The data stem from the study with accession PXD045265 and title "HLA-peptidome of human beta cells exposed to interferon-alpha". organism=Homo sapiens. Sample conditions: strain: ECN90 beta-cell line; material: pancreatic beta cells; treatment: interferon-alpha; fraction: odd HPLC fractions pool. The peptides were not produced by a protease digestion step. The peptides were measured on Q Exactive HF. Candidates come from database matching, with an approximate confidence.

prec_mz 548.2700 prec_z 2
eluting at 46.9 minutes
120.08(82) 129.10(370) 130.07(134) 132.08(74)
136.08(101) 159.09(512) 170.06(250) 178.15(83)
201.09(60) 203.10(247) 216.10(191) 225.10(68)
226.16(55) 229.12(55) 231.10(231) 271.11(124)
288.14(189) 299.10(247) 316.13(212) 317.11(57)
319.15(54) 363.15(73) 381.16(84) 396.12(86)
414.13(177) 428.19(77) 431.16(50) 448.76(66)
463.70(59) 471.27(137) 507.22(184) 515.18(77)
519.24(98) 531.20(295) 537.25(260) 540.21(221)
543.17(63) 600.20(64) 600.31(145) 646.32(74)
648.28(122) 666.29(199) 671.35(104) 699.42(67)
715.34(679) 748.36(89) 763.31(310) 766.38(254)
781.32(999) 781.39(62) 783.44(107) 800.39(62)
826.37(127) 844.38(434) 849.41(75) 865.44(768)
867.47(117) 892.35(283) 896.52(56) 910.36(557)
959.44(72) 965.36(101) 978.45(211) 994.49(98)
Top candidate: TEVERFSEV
Chance of being right: 99%
Runners-up: none
PTMs: none
Formula: C47H74N12O18
Monoisotopic mass: 1094.5244 Da
Share of listed intensity explained: 18%
Cleavages seen: 5 of 8
Protein: E3 ubiquitin-protein ligase RNF213 (RNF213, Q63HN8)
Residues: 1604-1612
Organism: Homo sapiens
Precursor neutral mass: 1094.525 Da
Residues whose order the peaks leave open: E4-S7
Interpreted peaks: y6 (766.38), y7 +V (865.44), y8 +E (994.49), b2 +TE (231.10), b7 (849.41), b8 +E (978.45), y2-H2O (229.12), y6-H2O (748.36), a2 (203.10), immonium F (120.08)